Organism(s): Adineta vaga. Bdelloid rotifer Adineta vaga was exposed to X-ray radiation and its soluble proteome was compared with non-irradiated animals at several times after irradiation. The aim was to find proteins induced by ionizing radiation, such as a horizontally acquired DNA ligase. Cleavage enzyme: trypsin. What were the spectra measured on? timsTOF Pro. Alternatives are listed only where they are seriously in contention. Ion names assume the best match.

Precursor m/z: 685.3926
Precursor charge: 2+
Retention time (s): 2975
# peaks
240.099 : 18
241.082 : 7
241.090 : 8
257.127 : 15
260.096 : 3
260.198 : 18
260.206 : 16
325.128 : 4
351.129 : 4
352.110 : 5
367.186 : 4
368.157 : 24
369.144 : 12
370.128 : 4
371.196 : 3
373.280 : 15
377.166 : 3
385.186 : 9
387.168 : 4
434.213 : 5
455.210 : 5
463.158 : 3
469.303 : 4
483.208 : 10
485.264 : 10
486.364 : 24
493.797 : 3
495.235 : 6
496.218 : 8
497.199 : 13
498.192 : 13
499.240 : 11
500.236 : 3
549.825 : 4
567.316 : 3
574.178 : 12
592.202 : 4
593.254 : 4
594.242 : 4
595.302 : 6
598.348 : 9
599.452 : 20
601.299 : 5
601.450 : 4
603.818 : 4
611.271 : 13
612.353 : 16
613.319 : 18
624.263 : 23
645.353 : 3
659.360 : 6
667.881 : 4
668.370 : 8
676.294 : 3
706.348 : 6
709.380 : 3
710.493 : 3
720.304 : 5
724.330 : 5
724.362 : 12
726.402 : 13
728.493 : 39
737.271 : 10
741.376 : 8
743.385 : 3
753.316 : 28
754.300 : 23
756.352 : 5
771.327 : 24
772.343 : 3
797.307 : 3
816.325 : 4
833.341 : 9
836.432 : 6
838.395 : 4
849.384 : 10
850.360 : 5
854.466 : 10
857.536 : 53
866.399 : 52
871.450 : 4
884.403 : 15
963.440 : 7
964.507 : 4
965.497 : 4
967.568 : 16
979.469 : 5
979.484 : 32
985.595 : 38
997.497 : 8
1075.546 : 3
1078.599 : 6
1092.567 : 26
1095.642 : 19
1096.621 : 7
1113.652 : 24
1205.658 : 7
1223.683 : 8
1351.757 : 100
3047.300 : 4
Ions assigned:
260.198	y2 +LK
373.280	y3 +I
486.364	y4 +L
599.452	y5 +L
728.493	y6 +E
857.536	y7 +E
985.595	y8 +Q
1113.652	y9 +Q
257.127	b2 +QQ
385.186	b3 +Q
771.327	b6 +QEE
884.403	b7 +L
997.497	b8 +L
1223.683	b10 +IL
710.493	y6-H2O
1095.642	y9-H2O
1096.621	y9-NH3
612.353	y10-H2O++
240.099	b2-NH3
368.157	b3-NH3
495.235	b4-H2O
496.218	b4-NH3
753.316	b6-H2O
754.300	b6-NH3
866.399	b7-H2O
979.484	b8-H2O
1092.567	b9-H2O
1205.658	b10-H2O
469.303	int. ELLI
485.264	int. EELL
500.236	int. QEEL
Leading candidate: QQQQEELLILK, probability 0.99
Modifications: none | Error: +6.8 ppm | Explained intensity: 52% | Bond coverage: 9 of 10 | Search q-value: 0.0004 | Source protein: RBR-type E3 ubiquitin transferase (B3G3Y7)